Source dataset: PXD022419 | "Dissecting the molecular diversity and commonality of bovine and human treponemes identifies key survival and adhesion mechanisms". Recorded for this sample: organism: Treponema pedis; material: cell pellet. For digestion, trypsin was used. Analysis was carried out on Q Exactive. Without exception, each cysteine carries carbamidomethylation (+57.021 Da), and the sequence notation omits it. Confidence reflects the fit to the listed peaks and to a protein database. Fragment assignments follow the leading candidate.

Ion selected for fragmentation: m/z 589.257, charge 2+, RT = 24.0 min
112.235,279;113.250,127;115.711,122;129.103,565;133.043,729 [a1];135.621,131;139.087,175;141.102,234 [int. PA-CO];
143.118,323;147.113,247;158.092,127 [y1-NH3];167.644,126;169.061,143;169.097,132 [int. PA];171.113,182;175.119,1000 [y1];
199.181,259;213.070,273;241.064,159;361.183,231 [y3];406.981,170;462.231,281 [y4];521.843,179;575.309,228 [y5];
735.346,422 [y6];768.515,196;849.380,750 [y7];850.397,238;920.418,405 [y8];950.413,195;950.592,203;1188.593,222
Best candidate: CPANCITGER 0.99
PTMs: only the fixed ones
Formula: C45H76N16O17S2
Calculated mass: 1176.5016 Da
Intensity explained: 50%
Backbone bonds with an ion: 7 of 9
Measured neutral mass: 1176.499 Da
Residues the ladder does not order: C1-P2, G8-E9